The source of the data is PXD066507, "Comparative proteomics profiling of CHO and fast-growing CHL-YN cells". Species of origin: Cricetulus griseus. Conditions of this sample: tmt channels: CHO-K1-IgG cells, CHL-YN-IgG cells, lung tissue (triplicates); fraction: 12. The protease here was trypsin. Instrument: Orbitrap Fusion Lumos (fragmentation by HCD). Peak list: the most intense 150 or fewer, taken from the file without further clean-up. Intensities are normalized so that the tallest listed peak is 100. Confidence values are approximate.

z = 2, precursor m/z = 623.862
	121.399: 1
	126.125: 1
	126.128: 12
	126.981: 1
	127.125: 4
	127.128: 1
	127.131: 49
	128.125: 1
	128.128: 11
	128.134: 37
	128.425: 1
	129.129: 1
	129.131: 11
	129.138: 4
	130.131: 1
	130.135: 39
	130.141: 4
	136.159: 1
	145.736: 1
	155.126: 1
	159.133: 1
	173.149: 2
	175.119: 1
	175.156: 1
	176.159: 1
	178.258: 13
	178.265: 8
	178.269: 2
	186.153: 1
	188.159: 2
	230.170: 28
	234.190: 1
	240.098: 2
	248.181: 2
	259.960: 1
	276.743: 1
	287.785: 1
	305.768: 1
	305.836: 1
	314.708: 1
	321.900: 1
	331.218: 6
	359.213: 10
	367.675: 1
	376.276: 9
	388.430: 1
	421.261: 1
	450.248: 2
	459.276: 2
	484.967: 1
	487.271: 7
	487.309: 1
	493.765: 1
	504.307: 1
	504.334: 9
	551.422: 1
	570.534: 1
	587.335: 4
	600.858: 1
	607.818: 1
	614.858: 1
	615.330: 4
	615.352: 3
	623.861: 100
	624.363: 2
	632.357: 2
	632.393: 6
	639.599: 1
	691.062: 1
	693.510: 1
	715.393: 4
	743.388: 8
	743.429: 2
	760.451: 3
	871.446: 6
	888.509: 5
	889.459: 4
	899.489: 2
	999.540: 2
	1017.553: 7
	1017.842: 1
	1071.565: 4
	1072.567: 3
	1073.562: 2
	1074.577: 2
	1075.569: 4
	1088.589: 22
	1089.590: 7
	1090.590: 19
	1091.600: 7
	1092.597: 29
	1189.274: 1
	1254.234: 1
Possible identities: {"(tmt)-EQAQGQK(tmt)": "55%", "(tmt)-EQQAQGK(tmt)": "10%"}
Measured neutral mass: 1245.709 Da
Assigned peaks for the leading candidate: 126.125 = reporter | 126.128 = reporter | 127.125 = reporter | 127.128 = reporter | 127.131 = reporter | 128.125 = reporter | 128.128 = reporter | 128.134 = reporter | 129.129 = reporter | 129.131 = reporter | 129.138 = reporter | 130.131 = reporter | 130.135 = reporter | 130.141 = reporter | 230.170 = intact tag | 331.218 = a_1 | 359.213 = b_1 | 376.276 = y_1 | 459.276 = a_2 | 487.271 = b_2 | 487.309 = y_2-17 | 504.334 = y_2 | 614.858 = prec-18^2 | 615.352 = prec-17^2 | 623.861 = prec^2 | 624.363 = prec^2 13C | 715.393 = a_5 | 743.388 = b_5 | 743.429 = y_5-17 | 760.451 = y_5 | 871.446 = b_6 | 888.509 = y_6